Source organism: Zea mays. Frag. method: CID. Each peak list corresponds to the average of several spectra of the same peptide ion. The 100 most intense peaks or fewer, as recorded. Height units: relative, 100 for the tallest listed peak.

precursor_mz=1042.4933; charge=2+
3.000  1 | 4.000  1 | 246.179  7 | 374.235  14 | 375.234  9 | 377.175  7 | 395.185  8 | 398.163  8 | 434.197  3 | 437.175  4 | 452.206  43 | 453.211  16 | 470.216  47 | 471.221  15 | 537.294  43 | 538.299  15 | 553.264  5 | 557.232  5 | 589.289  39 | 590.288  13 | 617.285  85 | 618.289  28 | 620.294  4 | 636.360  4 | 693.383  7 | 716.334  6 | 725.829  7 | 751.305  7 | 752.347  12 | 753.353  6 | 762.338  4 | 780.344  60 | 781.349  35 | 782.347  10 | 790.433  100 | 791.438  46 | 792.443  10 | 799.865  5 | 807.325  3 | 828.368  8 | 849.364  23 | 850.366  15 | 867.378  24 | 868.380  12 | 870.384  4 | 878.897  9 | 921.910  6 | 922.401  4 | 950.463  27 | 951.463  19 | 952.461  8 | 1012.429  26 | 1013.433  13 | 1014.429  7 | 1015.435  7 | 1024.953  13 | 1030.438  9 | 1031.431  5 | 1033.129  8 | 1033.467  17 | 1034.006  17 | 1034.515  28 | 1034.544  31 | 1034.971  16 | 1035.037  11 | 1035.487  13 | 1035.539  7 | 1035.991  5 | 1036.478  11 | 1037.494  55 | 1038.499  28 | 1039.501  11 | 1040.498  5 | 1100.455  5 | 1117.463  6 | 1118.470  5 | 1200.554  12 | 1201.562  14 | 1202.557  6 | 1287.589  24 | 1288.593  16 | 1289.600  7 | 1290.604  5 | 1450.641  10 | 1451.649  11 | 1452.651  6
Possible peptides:
1. QLSTGFYSYSC(cam)PGVYGAVK - firm
Formula: C95H138N22O29S
Calculated monoisotopic mass: 2082.9721 Da
Bond coverage: 12 of 18
Assigned peaks: 246.179 y(2), 374.235 y(4), 537.294 y(5), 636.360 y(6), 693.383 y(7), 790.433 y(8), 950.463 y(9), 1037.494 y(10), 1200.554 y(11), 1287.589 y(12), 1450.641 y(13), 725.829 y(13) 2+, 921.910 y(17) 2+, 470.216 b(5)-NH3, 617.285 b(6)-NH3, 780.344 b(7)-NH3, 867.378 b(8)-NH3, 1030.438 b(9)-NH3, 1117.463 b(10)-NH3, 1033.467 prec-H2O 2+, 377.175 internal-GVYG, 398.163 internal-FYS, 471.221 b(5)-NH3 13C, 538.299 y(5) 13C, 618.289 b(6)-NH3 13C, 781.349 b(7)-NH3 13C, 782.347 b(7)-NH3 13C2, 791.438 y(8) 13C, 792.443 y(8) 13C2, 868.380 b(8)-NH3 13C, 922.401 y(17) 2+ 13C, 951.463 y(9) 13C, 952.461 y(9) 13C2, 1031.431 b(9)-NH3 13C, 1038.499 y(10) 13C, 1039.501 y(10) 13C2, 1040.498 y(10) 13C3, 1118.470 b(10)-NH3 13C, 1201.562 y(11) 13C, 1202.557 y(11) 13C2, 1288.593 y(12) 13C, 1289.600 y(12) 13C2, 1290.604 y(12) 13C3, 1451.649 y(13) 13C, 1452.651 y(13) 13C2